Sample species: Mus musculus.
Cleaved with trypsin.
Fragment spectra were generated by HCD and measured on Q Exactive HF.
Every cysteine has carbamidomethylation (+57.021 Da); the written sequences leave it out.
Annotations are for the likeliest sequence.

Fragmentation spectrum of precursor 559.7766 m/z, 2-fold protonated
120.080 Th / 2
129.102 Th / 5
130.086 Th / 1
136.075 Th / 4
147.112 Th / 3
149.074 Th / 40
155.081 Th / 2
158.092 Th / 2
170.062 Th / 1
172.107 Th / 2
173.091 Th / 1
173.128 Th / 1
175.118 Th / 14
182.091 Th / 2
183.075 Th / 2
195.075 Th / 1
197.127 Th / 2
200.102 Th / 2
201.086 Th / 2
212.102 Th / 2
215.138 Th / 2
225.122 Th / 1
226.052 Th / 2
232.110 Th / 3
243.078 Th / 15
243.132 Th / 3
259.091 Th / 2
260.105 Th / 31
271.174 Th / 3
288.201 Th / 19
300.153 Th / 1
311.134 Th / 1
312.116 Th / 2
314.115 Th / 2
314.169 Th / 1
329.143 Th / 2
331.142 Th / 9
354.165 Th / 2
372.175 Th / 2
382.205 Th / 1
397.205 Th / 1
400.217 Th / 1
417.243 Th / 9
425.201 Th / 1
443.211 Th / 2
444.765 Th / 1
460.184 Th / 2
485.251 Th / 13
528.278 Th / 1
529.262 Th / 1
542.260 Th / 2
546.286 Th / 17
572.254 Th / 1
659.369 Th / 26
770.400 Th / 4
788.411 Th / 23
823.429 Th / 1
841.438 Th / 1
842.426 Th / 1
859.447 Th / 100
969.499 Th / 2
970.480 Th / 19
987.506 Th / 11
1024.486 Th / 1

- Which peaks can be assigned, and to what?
  - 158.092: y1-NH3
- 172.107: int(QA-CO)
- 173.091: int(AE-CO)
- 175.118: y1
- 183.075: int(AE-H2O)
- 200.102: int(QA)
- 201.086: int(AE)
- 215.138: int(EI-CO)
- 225.122: int(EI-H2O)
- 232.110: a2
- 243.078: b2-NH3
- 243.132: int(EI)
- 259.091: int(EE)
- 260.105: b2
- 271.174: y2-NH3
- 288.201: y2
- 311.134: int(QAE-H2O)
- 314.115: b3-NH3
- 314.169: int(AEI)
- 329.143: int(QAE)
- 331.142: b3
- 354.165: int(EIE-H2O)
- 372.175: int(EIE)
- 400.217: y3-NH3
- 417.243: y3
- 443.211: int(AEIE)
- 460.184: b4
- 485.251: y8-H2O 2+
- 528.278: y4-H2O
- 529.262: y4-NH3
- 546.286: y4
- 659.369: y5
- 770.400: y6-H2O
- 788.411: y6
- 841.438: y7-H2O
- 842.426: y7-NH3
- 859.447: y7
- 969.499: y8-H2O
- 970.480: y8-NH3
- 987.506: y8

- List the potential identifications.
  MQAEIEELR
Confidence: firm